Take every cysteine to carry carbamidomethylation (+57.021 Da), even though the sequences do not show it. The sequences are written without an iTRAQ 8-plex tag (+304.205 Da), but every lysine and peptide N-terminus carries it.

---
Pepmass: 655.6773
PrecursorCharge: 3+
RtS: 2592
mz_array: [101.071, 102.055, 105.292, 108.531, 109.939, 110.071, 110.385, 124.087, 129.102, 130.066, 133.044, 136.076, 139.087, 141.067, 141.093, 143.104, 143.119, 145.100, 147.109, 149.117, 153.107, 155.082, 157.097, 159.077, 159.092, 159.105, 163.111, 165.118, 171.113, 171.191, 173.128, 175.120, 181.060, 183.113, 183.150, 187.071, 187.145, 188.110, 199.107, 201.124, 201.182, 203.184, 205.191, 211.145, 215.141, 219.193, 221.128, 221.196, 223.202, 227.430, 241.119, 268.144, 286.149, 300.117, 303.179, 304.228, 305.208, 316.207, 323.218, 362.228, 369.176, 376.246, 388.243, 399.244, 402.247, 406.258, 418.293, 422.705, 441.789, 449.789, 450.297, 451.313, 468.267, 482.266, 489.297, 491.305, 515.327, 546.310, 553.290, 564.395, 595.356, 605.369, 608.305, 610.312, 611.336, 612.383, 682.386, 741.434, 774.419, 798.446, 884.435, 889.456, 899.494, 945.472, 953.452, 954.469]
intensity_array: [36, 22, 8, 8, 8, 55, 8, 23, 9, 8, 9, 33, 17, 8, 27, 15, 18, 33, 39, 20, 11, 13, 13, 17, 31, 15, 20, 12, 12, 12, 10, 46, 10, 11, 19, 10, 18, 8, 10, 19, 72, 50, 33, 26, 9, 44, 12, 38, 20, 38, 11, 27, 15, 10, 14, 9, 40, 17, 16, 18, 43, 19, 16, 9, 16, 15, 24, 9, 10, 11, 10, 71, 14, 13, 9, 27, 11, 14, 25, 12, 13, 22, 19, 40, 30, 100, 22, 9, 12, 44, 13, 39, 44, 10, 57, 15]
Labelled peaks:
101.071  Imm-Q
102.055  Imm-E
175.120  y1
286.149  y2-NH3
303.179  y2
402.247  y3
406.258  b1
489.297  b2-CH4SO
515.327  y4
553.290  b2
595.356  y5-NH3
610.312  b3
612.383  y5
741.434  y6
798.446  y7
889.456  b6-CH4SO
899.494  y8
953.452  b6
ID: TM[+15.9949]GIDDLTGEPLVQR
Confidence in the match: very high
Next best: nothing close
PTMs: oxidation on M2
Chemical formula: C76[13C]7H141N22[15N]O29S
Calculated monoisotopic mass: 1964.0191 Da
Share of listed intensity explained: 26%
Cleavages seen: 12 of 14
Species: Capra hircus
Residues the ladder does not order: I4-D6

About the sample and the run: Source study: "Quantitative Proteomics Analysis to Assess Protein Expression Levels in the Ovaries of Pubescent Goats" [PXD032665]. The sample derives from Capra hircus. Recorded for this sample: strain: Anhui white goat; material: ovary; itraq mix: prepubertal and pubertal ovaries. Enzymatic digestion was performed using trypsin. Mass spectrometer: Q Exactive HF.